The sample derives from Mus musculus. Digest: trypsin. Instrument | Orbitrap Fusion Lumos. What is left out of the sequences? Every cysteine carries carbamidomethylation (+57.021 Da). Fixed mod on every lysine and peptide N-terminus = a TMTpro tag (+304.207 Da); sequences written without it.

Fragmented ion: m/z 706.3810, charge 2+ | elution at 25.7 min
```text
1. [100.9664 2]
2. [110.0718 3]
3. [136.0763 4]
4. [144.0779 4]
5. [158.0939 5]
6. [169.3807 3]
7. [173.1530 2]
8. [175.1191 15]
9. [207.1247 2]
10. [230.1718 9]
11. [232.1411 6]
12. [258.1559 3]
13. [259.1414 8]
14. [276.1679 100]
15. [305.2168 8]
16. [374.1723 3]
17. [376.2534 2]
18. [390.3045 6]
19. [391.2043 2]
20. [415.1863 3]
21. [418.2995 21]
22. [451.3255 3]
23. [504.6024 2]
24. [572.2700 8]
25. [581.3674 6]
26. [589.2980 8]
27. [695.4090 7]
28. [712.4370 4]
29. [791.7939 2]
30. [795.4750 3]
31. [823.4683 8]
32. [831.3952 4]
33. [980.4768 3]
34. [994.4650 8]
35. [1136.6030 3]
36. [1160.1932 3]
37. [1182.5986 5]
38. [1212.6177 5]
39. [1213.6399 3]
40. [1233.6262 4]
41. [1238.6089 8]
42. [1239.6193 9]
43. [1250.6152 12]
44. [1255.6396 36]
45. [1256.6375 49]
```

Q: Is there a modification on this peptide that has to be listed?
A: No modification to report.

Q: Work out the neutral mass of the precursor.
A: 1410.747 Da, calculated as (m/z − 1.00728) × 2.

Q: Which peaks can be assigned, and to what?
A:
mz,ion
175.1191,y1
276.1679,y2
589.2980,y5
831.3952,y7
994.4650,y8
418.2995,b1
581.3674,b2
695.4090,b3
823.4683,b4
1136.6030,b7
158.0939,y1-NH3
258.1559,y2-H2O
259.1414,y2-NH3
374.1723,y3-NH3
572.2700,y5-NH3
390.3045,a1
795.4750,a4
415.1863,int PTDT
136.0763,imm(Y)
305.2168,whole tag

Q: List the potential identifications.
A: LYNQPTDTR
Probability: 99%
Next best: none

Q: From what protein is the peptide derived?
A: Solute carrier family 25 member 35 (Slc25a35, Q5SWT3), residues 233 to 241.

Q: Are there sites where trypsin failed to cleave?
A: The peptide contains none.

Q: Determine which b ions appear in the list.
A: b1, b2, b3, b4 and b7.